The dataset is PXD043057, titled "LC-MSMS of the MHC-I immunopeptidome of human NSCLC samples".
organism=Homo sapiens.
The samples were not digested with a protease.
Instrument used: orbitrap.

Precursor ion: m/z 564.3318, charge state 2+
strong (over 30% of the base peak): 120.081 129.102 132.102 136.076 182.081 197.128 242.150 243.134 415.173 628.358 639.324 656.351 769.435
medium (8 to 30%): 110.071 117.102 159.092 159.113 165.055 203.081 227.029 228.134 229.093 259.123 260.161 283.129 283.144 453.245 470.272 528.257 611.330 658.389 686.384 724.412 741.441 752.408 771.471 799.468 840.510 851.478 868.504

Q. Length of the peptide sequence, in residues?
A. It contains 9 residues.

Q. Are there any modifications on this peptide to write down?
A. No.

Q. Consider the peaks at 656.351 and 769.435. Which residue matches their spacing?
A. The residue mass of leucine or isoleucine (L/I) is 113.084, which matches the gap of 113.084.

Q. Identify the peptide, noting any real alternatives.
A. KINNWIVQL (near certain)

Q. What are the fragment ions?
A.
y1: 132.102
y2: 260.161
y5: 658.389
b4: 470.272
b5: 656.351
b6: 769.435
b7: 868.504
y2-H2O: 242.150
y2-NH3: 243.134
b4-NH3: 453.245
b5-NH3: 639.324
b6-NH3: 752.408
b7-NH3: 851.478
a5: 628.358
a6: 741.441
a7: 840.510
int(NNW): 415.173
int(INNW): 528.257
immonium W: 159.092

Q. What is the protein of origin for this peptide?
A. Upstream stimulatory factor 1 (USF1, P22415), residues 214 to 222 (not unique: other genes encoding it, 1).

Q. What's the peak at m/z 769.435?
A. The ion b6 gives the peak at m/z 769.435; it corresponds to the first 6 residues (KINNWI), charge 1+.

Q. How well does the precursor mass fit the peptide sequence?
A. The theoretical value, m/z 564.3322, yields a relative error of -0.7 ppm.